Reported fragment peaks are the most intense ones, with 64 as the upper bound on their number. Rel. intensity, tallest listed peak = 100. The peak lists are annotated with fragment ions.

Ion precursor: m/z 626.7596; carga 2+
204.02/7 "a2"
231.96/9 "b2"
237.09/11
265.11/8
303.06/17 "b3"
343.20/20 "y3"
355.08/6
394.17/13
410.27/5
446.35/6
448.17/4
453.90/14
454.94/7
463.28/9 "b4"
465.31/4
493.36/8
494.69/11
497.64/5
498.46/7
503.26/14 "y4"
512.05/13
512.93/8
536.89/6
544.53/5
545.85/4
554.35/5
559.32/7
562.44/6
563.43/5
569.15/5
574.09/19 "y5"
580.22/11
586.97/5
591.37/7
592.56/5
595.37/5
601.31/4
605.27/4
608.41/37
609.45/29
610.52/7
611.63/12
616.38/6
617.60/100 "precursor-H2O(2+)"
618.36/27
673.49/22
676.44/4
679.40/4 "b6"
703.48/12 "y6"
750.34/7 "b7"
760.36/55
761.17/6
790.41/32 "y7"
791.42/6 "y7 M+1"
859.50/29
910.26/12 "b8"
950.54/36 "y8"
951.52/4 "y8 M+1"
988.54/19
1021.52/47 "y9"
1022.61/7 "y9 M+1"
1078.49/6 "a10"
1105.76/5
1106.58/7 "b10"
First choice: C(cam)AAC(cam)SEAC(cam)PVK [0.99]
Modified residues: carbamidomethylation on C1, carbamidomethylation on C4 and carbamidomethylation on C8 | Bonds covered: 8 of 10 | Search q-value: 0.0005 | Protein match: Lactate utilization protein B (lutB, O07021) | Residues: 366-376 | Termini: one end was not made by the enzyme

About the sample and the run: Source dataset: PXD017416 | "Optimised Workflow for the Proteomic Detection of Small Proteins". The sample was obtained from Bacillus subtilis subsp. subtilis str. 168. Proteins were digested with trypsin. Fragmentation was carried out by CID. Fragment tolerance: 0.5 m/z.